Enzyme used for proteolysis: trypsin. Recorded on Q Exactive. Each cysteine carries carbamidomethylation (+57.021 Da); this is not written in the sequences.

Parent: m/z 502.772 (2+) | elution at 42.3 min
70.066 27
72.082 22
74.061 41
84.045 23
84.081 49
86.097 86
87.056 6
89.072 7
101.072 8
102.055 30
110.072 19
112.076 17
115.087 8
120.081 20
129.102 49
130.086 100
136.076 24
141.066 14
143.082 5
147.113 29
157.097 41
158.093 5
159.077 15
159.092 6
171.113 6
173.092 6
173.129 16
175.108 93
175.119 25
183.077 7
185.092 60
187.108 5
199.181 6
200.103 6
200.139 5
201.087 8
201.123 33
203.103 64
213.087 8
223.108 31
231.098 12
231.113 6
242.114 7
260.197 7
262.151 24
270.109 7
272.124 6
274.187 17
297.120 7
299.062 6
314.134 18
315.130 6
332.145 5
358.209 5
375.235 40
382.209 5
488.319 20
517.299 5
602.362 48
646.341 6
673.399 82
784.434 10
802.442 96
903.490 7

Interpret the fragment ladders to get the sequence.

With m/z 502.772 and charge 2+, the precursor has a neutral mass of 1003.529 Da.

Stepping through the y ions from the C-terminus, beginning from water plus a proton (19.018):
y1 175.119: +156.101 = R
y2 262.151: +87.032 = S
y3 375.235: +113.084 = L/I
y4 488.319: +113.084 = L/I
y5 602.362: +114.043 = N
y6 673.399: +71.037 = A
y7 802.442: +129.043 = E
y8 903.490: +101.048 = T
Last y ion to whole peptide (MH+): 101.05 = T

b ladder, starting at 1.007 for a proton, read from the N-terminus:
b2 203.103: +202.096 = maybe A + M, or T + T; order not shown
b3 332.145: +129.042 = E

The peptide TTEANLLSR is the match, with a theoretical mass of 1003.530 Da. The masses do not tell L from I, so that choice is not read from the ladders.

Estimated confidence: 0.99
Identified fragments: 175.119 [y1]; 262.151 [y2]; 375.235 [y3]; 488.319 [y4]; 602.362 [y5]; 673.399 [y6]; 802.442 [y7]; 903.490 [y8]; 203.103 [b2]; 332.145 [b3]; 158.093 [y1-NH3]; 358.209 [y3-NH3]; 784.434 [y7-H2O]; 185.092 [b2-H2O]; 314.134 [b3-H2O]; 74.061 [a1]; 175.108 [a2]; 173.092 [internal-EA-CO]; 173.129 [internal-LS-CO]; 183.077 [internal-EA-H2O]; 201.087 [internal-EA]; 201.123 [internal-LS]; 213.087 [internal-TE-H2O]; 231.098 [internal-TE]; 297.120 [internal-EAN-H2O]; 315.130 [internal-EAN]; 84.045 [imm(E-H2O)]; 86.097 [imm(L/I)]; 87.056 [imm(N)]; 102.055 [imm(E)]